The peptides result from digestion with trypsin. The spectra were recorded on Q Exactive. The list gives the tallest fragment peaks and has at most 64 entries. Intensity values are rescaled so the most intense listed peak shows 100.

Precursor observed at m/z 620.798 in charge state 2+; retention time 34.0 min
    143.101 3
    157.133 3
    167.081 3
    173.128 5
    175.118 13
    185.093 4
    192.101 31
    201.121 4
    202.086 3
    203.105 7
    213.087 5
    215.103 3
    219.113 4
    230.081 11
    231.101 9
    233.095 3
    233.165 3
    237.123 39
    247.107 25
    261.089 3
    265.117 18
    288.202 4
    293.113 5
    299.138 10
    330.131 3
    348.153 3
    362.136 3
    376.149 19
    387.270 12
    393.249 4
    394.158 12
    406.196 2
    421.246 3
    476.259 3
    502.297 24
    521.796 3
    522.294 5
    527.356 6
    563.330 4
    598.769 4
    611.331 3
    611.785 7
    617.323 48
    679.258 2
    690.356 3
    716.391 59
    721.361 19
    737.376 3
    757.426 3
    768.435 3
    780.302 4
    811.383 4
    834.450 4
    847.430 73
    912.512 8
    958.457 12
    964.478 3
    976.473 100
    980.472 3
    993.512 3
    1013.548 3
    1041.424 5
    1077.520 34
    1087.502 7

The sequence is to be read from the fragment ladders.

A precursor at m/z 620.798 with charge 2+ means a neutral mass of 1239.581 Da.

y series (read from the C-terminus; start 19.018, water plus a proton):
y1 175.118: +156.100 = R
y2 288.202: +113.084 = L/I
y3 387.270: +99.068 = V
y4 502.297: +115.027 = D
y5 617.323: +115.026 = D
y6 716.391: +99.068 = V
y7 847.430: +131.039 = M
y8 976.473: +129.043 = E
y9 1077.520: +101.047 = T
The last y ion falls 163.07 short of MH+, which corresponds to Y

The b series goes from the N-terminus, and its starting value is a proton (1.007):
b2 265.117: +264.110 = a gap that could be T + Y
b3 394.158: +129.041 = E

Peptide matched to the spectrum: YTEMVDDVIR, computed mass 1239.581 Da. The steps do not tell L from I, so the letters chosen there are not shown by the ladders.

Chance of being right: 99%
Explained peaks: 175.118 y1+; 215.103 internal VD; 233.095 internal EM-CO; 237.123 a2+; 247.107 b2-H2O+; 261.089 internal EM; 265.117 b2+; 288.202 y2+; 362.136 internal TEM; 376.149 b3-H2O+; 387.270 y3+; 394.158 b3+; 502.297 y4+; 611.785 precursor-H2O++; 617.323 y5+; 716.391 y6+; 847.430 y7+; 958.457 y8-H2O+; 976.473 y8+; 1077.520 y9+